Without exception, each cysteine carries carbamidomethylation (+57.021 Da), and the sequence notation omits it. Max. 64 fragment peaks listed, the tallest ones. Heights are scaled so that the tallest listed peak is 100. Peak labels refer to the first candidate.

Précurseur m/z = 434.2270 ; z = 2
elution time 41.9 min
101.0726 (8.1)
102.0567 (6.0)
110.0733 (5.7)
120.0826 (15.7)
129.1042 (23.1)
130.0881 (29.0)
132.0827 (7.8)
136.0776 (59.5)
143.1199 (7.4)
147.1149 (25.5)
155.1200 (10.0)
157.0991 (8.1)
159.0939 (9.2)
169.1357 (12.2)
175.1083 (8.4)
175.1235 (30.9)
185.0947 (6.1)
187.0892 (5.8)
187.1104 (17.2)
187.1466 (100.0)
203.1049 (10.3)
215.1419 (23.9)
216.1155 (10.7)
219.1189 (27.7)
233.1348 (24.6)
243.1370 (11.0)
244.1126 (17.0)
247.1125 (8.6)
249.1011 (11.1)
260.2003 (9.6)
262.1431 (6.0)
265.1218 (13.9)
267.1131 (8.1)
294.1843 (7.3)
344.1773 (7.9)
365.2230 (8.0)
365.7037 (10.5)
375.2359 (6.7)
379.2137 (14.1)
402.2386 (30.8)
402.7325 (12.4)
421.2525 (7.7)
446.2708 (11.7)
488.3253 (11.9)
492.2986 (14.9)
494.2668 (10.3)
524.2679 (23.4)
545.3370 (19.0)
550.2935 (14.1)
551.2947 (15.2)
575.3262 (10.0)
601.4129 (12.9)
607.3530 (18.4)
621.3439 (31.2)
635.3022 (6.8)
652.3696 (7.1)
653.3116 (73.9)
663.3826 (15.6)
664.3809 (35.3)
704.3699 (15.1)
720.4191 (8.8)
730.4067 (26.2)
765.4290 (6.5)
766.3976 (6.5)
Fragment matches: 379.2137 (y3 +GFR); 492.2986 (y4 +I); 621.3439 (y5 +E); 247.1125 (b2 +M(+15.99)V); 219.1189 (a2); 120.0826 (immonium F)
Putative peptide: M(+15.99)VEIGFR
Chance of being right: 85%
Mods: oxidation on M1; Elemental formula: C38H62N10O11S; Monoisotopic mass: 866.4320 Da; Error: +8.5 ppm; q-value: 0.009; Precursor neutral mass: 866.439 Da; Order not fixed by the main ion series: M1-V2, G5-R7

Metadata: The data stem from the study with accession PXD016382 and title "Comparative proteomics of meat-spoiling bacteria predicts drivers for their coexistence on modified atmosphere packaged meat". Sample details: material: bacterial cells; medium: meat simulation medium; time: exponential growth phase. The protease used was trypsin. Which instrument and fragmentation? Q Exactive HF-X and HCD.